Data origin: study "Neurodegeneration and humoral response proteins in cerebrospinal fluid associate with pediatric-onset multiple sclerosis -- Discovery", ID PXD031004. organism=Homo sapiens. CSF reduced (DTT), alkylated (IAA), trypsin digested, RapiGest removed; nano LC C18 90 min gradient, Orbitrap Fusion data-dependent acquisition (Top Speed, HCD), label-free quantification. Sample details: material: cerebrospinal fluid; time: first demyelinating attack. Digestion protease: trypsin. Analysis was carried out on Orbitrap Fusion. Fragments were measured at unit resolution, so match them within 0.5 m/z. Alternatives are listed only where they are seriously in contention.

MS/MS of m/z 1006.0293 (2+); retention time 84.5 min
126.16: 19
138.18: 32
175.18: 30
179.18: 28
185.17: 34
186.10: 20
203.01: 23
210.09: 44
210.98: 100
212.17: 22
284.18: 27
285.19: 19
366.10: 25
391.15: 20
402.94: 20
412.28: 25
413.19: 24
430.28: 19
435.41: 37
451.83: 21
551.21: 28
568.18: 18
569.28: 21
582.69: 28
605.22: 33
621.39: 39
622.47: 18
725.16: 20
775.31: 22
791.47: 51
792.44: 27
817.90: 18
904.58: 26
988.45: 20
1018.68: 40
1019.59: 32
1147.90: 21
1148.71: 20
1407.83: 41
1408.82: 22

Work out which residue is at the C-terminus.
Arginine, written R.

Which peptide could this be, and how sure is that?
1. TTASSGVFLENLGIADFIR (99%)

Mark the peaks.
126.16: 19 unassigned
138.18: 32 unassigned
175.18: 30 y1 or a2
179.18: 28 unassigned
185.17: 34 b2-H2O
186.10: 20 unassigned
203.01: 23 b2
210.09: 44 unassigned
210.98: 100 unassigned
212.17: 22 unassigned
284.18: 27 unassigned
285.19: 19 unassigned
366.10: 25 unassigned
391.15: 20 unassigned
402.94: 20 unassigned
412.28: 25 unassigned
413.19: 24 unassigned
430.28: 19 b5-H2O
435.41: 37 y3
451.83: 21 unassigned
551.21: 28 unassigned
568.18: 18 unassigned
569.28: 21 unassigned
582.69: 28 unassigned
605.22: 33 unassigned
621.39: 39 y5
622.47: 18 y5 iso1
725.16: 20 unassigned
775.31: 22 unassigned
791.47: 51 y7
792.44: 27 y7 iso1
817.90: 18 unassigned
904.58: 26 y8
988.45: 20 unassigned
1018.68: 40 y9
1019.59: 32 y9 iso1
1147.90: 21 unassigned
1148.71: 20 unassigned
1407.83: 41 y12
1408.82: 22 y12 iso1

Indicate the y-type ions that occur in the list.
y3, y5, y7, y8, y9 and y12.

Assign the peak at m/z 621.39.
You are looking at y5 at m/z 621.39, which corresponds to the last 5 residues (ADFIR), charge 1+.

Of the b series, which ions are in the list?
b2.